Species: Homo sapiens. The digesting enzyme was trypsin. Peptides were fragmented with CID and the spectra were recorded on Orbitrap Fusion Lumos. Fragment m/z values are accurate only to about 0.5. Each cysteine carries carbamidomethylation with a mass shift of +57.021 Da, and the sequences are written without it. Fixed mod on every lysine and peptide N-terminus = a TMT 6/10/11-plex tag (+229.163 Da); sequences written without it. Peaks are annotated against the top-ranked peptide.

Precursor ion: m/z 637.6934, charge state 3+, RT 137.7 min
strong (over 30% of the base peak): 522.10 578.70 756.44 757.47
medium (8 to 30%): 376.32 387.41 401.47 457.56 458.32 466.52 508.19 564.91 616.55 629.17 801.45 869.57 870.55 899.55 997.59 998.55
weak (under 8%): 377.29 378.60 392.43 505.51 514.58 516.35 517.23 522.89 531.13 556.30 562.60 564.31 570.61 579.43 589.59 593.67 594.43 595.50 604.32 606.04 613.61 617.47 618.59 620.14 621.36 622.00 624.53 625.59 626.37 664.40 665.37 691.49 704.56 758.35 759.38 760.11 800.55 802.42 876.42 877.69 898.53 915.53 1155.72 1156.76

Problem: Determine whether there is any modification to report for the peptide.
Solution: No, nothing to report.

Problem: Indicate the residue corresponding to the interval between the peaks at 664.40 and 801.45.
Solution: The observed gap, 137.05, agrees with the residue mass of histidine (H), 137.06.

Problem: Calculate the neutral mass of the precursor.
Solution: 1910.058 Da; that is (m/z − 1.00728) times 3.

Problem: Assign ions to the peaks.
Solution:
| m/z | ion |
|---|---|
| 756.44 | y_6 |
| 869.57 | y_7 +I |
| 997.59 | y_8 +Q |
| 624.53 | y_10(2+) +HL |
| 664.40 | b_4 |
| 801.45 | b_5 +H |
| 401.47 | b_5(2+) |
| 522.10 | b_7(2+) +LQ |
| 1155.72 | b_8 +I |
| 578.70 | b_8(2+) |
| 802.42 | b_5 iso1 |
| 870.55 | y_7 iso1 |

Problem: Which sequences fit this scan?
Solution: IFSSHLQIPQLQDR
Confidence in the match: very strong

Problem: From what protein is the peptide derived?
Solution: Centrosomal protein of 295 kDa (CEP295, Q9C0D2), residues 1323 to 1336.